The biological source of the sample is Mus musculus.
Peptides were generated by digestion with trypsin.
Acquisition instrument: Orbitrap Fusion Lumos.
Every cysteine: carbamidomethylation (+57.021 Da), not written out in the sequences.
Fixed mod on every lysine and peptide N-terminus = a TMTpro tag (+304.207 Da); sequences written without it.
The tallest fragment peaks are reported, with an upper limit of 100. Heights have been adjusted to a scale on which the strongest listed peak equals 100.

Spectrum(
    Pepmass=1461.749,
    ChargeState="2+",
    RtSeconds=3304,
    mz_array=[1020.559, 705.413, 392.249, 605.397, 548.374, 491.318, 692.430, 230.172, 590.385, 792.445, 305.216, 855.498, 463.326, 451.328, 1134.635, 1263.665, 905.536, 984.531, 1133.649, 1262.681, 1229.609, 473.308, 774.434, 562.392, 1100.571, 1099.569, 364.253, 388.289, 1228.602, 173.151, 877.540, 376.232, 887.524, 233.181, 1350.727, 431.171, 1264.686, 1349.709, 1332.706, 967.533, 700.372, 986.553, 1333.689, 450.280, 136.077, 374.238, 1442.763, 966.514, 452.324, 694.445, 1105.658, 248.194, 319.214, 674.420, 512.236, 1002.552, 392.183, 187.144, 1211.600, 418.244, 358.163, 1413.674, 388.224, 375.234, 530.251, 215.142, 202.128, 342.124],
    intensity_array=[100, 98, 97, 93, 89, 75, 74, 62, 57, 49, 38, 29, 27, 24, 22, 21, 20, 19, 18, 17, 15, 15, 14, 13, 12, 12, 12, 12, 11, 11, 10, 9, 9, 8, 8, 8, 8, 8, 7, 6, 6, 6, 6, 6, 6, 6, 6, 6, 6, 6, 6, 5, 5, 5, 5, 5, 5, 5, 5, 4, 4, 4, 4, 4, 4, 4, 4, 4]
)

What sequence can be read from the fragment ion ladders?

The 2+ precursor ion, m/z 1461.749, has neutral mass 2921.483 Da.

y series, read from the C-terminus, starting from water plus a proton (19.018):
y1 451.328: +432.310 = K(+304.21)
y2 548.374: +97.046 = P
y3 605.397: +57.023 = G
y4 692.430: +87.033 = S
y5 855.498: +163.068 = Y
y6 984.531: +129.033 = E
y7 1099.569: +115.038 = D
y8 1228.602: +129.033 = E
MH+ exceeds the last y ion by 1693.89, corresponding to an unresolved gap

The b ions, taken from the N-terminus, build up from a proton (1.007):
b1 392.249: +391.242 = S with the terminal +304.21
b2 491.318: +99.069 = V
b3 590.385: +99.067 = V
b4 705.413: +115.028 = D
b5 792.445: +87.032 = S
b6 905.536: +113.091 = L/I
b7 1020.559: +115.023 = D
b8 1133.649: +113.090 = L/I
b9 1262.681: +129.032 = E
b10 1349.709: +87.028 = S

From b 1349.709, y 1228.602 and the neutral mass: 345.19 = an unresolved gap

Reading, N- to C-terminus: SVVDSLDLES<345.19>EDEYSGPK (unresolved stretches are given as masses). Read L as L or I.

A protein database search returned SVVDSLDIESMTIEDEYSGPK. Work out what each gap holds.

MTI weighs 345.172, for the gap of 345.19.
Total: 2921.471 Da calculated, 2921.483 Da from the precursor.

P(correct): 99%
Fragment annotation:
136.077 Y immonium
187.144 internal TI-CO
215.142 internal TI
305.216 whole tag
358.163 internal DIE
364.253 a1
392.249 b1
451.328 y1
463.326 a2
473.308 b2-H2O
491.318 b2
548.374 y2
562.392 a3
590.385 b3
605.397 y3
674.420 y4-H2O
692.430 y4
705.413 b4
774.434 b5-H2O
792.445 b5
855.498 y5
877.540 a6
887.524 b6-H2O
905.536 b6
966.514 y6-H2O
984.531 y6
1002.552 b7-H2O
1020.559 b7
1099.569 y7
1100.571 y7 isotope
1133.649 b8
1228.602 y8
1229.609 y8 isotope
1262.681 b9
1349.709 b10